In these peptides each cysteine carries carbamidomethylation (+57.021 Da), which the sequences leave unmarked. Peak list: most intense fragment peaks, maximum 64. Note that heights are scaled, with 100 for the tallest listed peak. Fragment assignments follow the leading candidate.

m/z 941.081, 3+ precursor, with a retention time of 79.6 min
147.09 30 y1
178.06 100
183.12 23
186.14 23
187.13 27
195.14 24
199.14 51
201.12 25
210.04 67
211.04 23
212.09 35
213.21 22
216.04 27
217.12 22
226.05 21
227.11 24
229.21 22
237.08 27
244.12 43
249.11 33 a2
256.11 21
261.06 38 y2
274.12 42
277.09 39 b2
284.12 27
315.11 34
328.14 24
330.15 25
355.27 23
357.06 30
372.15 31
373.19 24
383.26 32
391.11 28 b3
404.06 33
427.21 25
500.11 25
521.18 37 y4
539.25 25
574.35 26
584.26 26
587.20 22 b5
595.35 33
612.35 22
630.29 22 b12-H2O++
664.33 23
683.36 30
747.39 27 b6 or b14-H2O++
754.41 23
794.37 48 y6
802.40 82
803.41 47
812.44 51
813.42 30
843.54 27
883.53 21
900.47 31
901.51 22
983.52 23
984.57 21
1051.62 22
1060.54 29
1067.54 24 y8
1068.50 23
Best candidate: IYNPVCGTDGVTYANECLLCMENK [fairly confident]
PTMs: only the fixed ones
Formula: C118H185N31O41S4
Monoisotopic mass: 2820.2227 Da
Share of listed intensity explained: 17%

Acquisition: The enzyme used for digestion was trypsin. Fragmentation by HCD. Fragments were measured at unit resolution, so match them within 0.5 m/z.